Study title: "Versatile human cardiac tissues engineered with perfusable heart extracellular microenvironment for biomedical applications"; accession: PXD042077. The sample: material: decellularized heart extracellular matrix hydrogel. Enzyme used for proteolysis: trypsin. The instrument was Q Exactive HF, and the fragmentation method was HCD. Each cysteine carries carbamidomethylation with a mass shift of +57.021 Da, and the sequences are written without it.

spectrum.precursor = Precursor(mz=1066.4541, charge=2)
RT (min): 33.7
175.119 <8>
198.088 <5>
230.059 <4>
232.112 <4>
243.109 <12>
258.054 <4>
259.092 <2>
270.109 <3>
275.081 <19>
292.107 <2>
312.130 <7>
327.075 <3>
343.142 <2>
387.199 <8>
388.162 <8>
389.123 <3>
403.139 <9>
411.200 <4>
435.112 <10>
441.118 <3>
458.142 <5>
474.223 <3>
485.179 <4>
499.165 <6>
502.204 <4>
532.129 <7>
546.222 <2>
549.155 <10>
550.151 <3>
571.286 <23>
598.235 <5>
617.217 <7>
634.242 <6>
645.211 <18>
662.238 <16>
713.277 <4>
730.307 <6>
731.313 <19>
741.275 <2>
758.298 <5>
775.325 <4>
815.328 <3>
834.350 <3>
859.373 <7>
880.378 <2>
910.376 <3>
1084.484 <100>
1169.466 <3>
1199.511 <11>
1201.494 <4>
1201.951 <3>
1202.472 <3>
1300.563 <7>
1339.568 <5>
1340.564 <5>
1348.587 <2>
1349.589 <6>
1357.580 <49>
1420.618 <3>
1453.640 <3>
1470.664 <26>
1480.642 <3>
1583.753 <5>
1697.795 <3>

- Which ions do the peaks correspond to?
  y1 +R = 175.119; y3 +PD = 387.199; y5 +PS = 571.286; y6 +C = 731.313; y7 +Q = 859.373; y9 +PQ = 1084.484; y10 +D = 1199.511; y11 +T = 1300.563; y12 +G = 1357.580; y13 +L = 1470.664; y14 +L = 1583.753; y15 +N = 1697.795; b2 +CN = 275.081; b3 +C = 435.112; b4 +N = 549.155; b5 +L = 662.238; b6 +L = 775.325; y12-18 = 1339.568; y12-17 = 1340.564; y13-17 = 1453.640; b2-17 = 258.054; b4-17 = 532.129; b5-17 = 645.211; b6-17 = 758.298; a5 = 634.242; internal CNL = 388.162; internal NCN = 389.123

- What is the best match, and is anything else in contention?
  CNCNLLGTDPQQCPSPDR [0.99]

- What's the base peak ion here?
  Ion: y9. m/z: 1084.484. Corresponds to the last 9 residues (PQQCPSPDR), charge 1+.